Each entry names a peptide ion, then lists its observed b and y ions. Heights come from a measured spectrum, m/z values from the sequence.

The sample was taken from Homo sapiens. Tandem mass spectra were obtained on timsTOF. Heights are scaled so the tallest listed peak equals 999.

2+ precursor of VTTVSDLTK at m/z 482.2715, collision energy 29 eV
(248.160 255) = y2
(361.245 307) = y3
(401.239 177) = b4
(476.271 233) = y4
(488.271 226) = b5
(563.304 597) = y5
(603.298 263) = b6
(662.372 481) = y6
(763.420 999) = y7
(864.467 906) = y8

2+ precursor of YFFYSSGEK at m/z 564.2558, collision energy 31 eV
(311.139 188) = b2
(333.177 87) = y3
(420.209 248) = y4
(458.207 72) = b3
(507.241 60) = y5
(621.271 139) = b4
(670.304 291) = y6
(795.335 83) = b6
(817.373 999) = y7
(964.441 188) = y8

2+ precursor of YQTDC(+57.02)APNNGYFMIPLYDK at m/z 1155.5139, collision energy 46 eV
(262.140 409) = y2
(292.129 400) = b2
(393.177 436) = b3
(425.203 304) = y3
(508.204 200) = b4
(538.287 177) = y4
(635.340 999) = y5
(668.234 195) = b5
(739.272 322) = b6
(748.424 390) = y6
(879.464 177) = y7
(1026.533 377) = y8
(1189.596 272) = y9
(1431.563 263) = b12
(1571.756 150) = y13
(1675.688 182) = b14

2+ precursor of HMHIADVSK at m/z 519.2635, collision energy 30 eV
(234.145 461) = y2
(269.107 689) = b2
(333.213 461) = y3
(406.166 550) = b3
(448.240 132) = y4
(519.250 163) = b4
(519.277 410) = y5
(590.287 395) = b5
(632.361 364) = y6
(705.314 899) = b6
(769.420 999) = y7
(804.382 244) = b7
(891.414 166) = b8
(900.461 360) = y8

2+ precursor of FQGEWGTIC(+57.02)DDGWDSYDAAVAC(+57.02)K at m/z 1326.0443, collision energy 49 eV
(378.181 963) = y3
(477.249 981) = y4
(548.286 189) = y5
(619.323 963) = y6
(648.278 522) = b5
(734.350 351) = y7
(897.413 657) = y8
(919.431 414) = b8
(984.445 513) = y9
(1194.488 999) = b10
(1309.515 504) = b11
(1572.627 603) = y14

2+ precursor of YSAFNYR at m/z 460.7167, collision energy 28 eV
(251.103 342) = b2
(338.182 360) = y2
(452.225 546) = y3
(469.208 409) = b4
(599.294 426) = y4
(670.331 941) = y5
(757.363 999) = y6

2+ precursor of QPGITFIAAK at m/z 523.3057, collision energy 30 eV
(218.150 87) = y2
(226.119 33) = b2
(283.140 46) = b3
(289.187 238) = y3
(396.224 24) = b4
(402.271 102) = y4
(497.272 28) = b5
(549.340 136) = y5
(644.340 47) = b6
(650.387 999) = y6
(757.424 9) = b7
(763.471 64) = y7
(820.493 542) = y8
(828.461 22) = b8
(899.499 74) = b9
(917.545 72) = y9

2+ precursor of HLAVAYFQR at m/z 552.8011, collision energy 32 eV
(251.150 250) = b2
(322.187 111) = b3
(421.256 160) = b4
(450.246 132) = y3
(492.293 91) = b5
(613.309 86) = y4
(655.356 91) = b6
(684.346 223) = y5
(783.415 283) = y6
(802.425 45) = b7
(854.452 999) = y7
(930.483 66) = b8
(967.536 131) = y8

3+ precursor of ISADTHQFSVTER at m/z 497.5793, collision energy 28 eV
(201.123 153) = b2
(405.209 468) = y3
(450.714 283) = b8²⁺
(502.251 433) = y8²⁺
(552.775 384) = y9²⁺
(591.310 234) = y5
(610.289 396) = y10²⁺
(625.294 205) = b6
(645.807 589) = y11²⁺
(658.810 205) = b12²⁺
(689.323 999) = y12²⁺
(738.378 719) = y6
(753.353 173) = b7
(866.437 179) = y7
(1003.496 266) = y8
(1219.570 113) = y10

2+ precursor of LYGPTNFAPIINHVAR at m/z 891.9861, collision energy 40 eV
(277.155 357) = b2
(334.176 641) = b3
(431.229 560) = b4
(482.283 455) = y4
(532.277 300) = b5
(596.326 820) = y5
(646.320 772) = b6
(709.410 276) = y6
(793.388 690) = b7
(822.494 430) = y7
(864.425 366) = b8
(919.547 503) = y8
(961.478 641) = b9
(990.584 999) = y9
(1074.562 349) = b10
(1137.653 284) = y10
(1352.743 625) = y12

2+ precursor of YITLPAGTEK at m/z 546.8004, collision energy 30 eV
(277.155 74) = b2
(377.203 94) = y3
(378.202 117) = b3
(434.225 102) = y4
(505.262 112) = y5
(602.314 999) = y6
(715.398 88) = y7
(716.398 43) = b7
(816.446 598) = y8
(817.445 399) = b8
(929.530 96) = y9
(946.488 50) = b9

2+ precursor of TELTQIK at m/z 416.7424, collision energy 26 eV
(231.098 236) = b2
(260.197 151) = y2
(344.182 171) = b3
(388.255 202) = y3
(489.303 941) = y4
(602.387 999) = y5
(731.430 307) = y6

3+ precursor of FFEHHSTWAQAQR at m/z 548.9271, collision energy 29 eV
(287.159 538) = y5²⁺
(295.144 289) = b2
(303.178 514) = y2
(374.215 734) = y3
(380.198 261) = y6²⁺
(393.172 465) = b6²⁺
(424.187 193) = b3
(443.696 590) = b7²⁺
(474.238 485) = y8²⁺
(502.273 734) = y4
(536.735 594) = b8²⁺
(542.768 405) = y9²⁺
(561.246 124) = b4
(572.254 325) = b9²⁺
(573.310 999) = y5
(611.297 682) = y10²⁺
(636.283 349) = b10²⁺
(675.819 393) = y11²⁺
(698.305 301) = b5
(735.831 654) = b12²⁺
(749.353 554) = y12²⁺
(759.390 409) = y6
(785.337 317) = b6
(860.437 361) = y7
(886.384 160) = b7
(947.469 237) = y8
(1072.464 317) = b8
(1084.528 128) = y9
(1143.501 116) = b9

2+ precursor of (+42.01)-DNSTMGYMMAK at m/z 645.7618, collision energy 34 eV
(218.150 100) = y2
(272.088 301) = b2
(349.190 325) = y3
(359.120 286) = b3
(460.167 223) = b4
(480.231 239) = y4
(591.208 461) = b5
(643.294 406) = y5
(648.229 163) = b6
(700.316 999) = y6
(811.293 165) = b7
(831.356 616) = y7
(932.404 307) = y8
(942.333 239) = b8
(1019.436 304) = y9
(1133.479 123) = y10